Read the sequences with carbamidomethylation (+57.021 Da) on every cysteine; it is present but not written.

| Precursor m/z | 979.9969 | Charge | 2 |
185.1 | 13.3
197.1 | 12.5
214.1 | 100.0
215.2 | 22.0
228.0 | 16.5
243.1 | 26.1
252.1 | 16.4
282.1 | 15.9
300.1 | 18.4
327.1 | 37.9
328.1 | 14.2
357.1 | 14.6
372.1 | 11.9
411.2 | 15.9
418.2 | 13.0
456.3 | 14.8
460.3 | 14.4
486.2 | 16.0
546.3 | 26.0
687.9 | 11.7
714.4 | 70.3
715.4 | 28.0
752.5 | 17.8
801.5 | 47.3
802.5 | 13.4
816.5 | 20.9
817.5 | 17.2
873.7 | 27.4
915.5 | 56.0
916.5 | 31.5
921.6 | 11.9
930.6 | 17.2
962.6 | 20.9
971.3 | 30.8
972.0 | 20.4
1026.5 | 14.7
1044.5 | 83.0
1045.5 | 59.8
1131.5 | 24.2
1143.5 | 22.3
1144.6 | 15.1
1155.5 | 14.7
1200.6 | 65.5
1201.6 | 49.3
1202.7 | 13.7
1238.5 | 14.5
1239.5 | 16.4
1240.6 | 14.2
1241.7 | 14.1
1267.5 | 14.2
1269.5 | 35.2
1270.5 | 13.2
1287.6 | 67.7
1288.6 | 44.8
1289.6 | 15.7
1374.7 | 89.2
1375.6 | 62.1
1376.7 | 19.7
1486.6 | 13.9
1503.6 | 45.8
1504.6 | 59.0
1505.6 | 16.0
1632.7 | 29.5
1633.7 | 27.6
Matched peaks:
m/z 197.1: b2-17
m/z 214.1: b2
m/z 252.1: y2
m/z 327.1: b3
m/z 418.2: y3
m/z 456.3: b4
m/z 546.3: y5
m/z 687.9: y14^2
m/z 714.4: y7
m/z 715.4: y7+i
m/z 752.5: y15^2
m/z 801.5: y8
m/z 802.5: y8+i
m/z 915.5: y9
m/z 916.5: y9+i
m/z 921.6: y18-18^2
m/z 930.6: y18^2
m/z 971.3: prec-18^2
m/z 1026.5: b10-18 or y10-18
m/z 1044.5: y10
m/z 1045.5: y10+i
m/z 1143.5: y11
m/z 1144.6: y11+i
m/z 1200.6: y12
m/z 1201.6: y12+i
m/z 1287.6: y13
m/z 1288.6: y13+i
m/z 1374.7: y14
m/z 1375.6: y14+i
m/z 1486.6: y15-17
m/z 1503.6: y15
m/z 1632.7: y16
m/z 1633.7: y16+i
Likeliest peptide: VNLEESSGVENSPAGAR[Label:13C(6)15N(4)]PK[Label:13C(6)15N(2)]
Probability correct: 99%
Matched intensity: 68% | Cleavages seen: 15 of 18 | Precursor neutral mass: 1957.979 Da

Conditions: The sample was sourced from Homo sapiens. MS instrument: Orbitrap Fusion. MS2 resolution: low (0.5 m/z tolerance).